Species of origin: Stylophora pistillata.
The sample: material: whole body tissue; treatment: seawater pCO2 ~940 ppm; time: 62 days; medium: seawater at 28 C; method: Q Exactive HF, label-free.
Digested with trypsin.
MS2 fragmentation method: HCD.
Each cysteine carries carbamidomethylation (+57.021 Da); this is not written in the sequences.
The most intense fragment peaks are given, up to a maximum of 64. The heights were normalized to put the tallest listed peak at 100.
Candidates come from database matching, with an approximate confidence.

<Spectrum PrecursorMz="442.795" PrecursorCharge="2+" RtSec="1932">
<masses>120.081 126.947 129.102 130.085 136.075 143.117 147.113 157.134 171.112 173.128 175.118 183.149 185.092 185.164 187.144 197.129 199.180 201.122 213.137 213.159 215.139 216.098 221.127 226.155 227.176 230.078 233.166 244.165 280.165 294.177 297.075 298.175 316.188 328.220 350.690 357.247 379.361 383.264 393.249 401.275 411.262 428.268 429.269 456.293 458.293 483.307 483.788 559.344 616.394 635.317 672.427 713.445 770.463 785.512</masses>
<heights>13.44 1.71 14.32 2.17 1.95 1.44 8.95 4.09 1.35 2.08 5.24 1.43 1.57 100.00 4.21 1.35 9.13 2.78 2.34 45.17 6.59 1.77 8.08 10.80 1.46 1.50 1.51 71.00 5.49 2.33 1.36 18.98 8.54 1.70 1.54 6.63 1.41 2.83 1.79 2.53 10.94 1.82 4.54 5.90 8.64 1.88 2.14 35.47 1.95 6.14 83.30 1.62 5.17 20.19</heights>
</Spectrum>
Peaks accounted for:
mz,ion
147.113,y1 +K
244.165,y2 +P
357.247,y3 +L
458.293,y4 +T
559.344,y5 +T
672.427,y6 +I
785.512,y7 +L
213.159,b2 +VL
129.102,y1-H2O
130.085,y1-NH3
226.155,y2-H2O
185.164,a2
187.144,int. IT-CO
197.129,int. IT-H2O
199.180,int. LI-CO
215.139,int. IT
227.176,int. LI
298.175,int. ITT-H2O
316.188,int. ITT
328.220,int. LIT
429.269,int. LITT
Interpretation: VLITTLPK
P(correct): 99%
Could also be: -
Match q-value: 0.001
Taxon: Stylophora pistillata
Observed mass: 883.575 Da